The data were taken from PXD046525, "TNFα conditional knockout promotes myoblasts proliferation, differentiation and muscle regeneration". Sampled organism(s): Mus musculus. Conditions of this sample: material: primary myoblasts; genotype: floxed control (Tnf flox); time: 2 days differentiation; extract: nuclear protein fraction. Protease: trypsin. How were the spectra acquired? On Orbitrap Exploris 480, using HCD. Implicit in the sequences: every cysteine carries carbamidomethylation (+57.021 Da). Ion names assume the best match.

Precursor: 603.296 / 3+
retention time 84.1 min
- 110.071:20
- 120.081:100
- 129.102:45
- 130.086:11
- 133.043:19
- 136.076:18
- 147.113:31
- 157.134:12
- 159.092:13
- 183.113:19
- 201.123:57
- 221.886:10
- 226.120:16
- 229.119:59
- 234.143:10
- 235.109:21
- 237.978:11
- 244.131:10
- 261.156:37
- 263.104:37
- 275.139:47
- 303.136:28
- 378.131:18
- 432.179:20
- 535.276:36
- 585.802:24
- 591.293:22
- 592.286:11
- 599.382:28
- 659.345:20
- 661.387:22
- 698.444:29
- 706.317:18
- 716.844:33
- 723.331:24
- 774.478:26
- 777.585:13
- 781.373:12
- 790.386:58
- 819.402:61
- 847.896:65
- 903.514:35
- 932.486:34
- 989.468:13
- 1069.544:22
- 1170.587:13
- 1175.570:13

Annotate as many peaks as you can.
ion	m/z
imm(H)	110.071
imm(F)	120.081
y1-18	129.102
y1-17	130.086
imm(C(cam))	133.043
y1	147.113
a2	201.123
b2	229.119
internal DF-28	235.109
y2-17	244.131
y2	261.156
internal DF	263.104
internal DFD	378.131
y9^2	535.276
y10^2	585.802
y5	591.293
y6	706.317
y12^2	716.844
y13-18^2	781.373
y13^2	790.386
y7	819.402
y14^2	847.896
y8	932.486
b8	989.468
y9	1069.544
y10	1170.587

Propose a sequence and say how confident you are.
IDFDFTHLLDACVNK
Chance of being right: 0.99
Runners-up: nothing close

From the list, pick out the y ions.
y1, y2, y5, y6, y7, y8, y9, y10, y12, y13 and y14.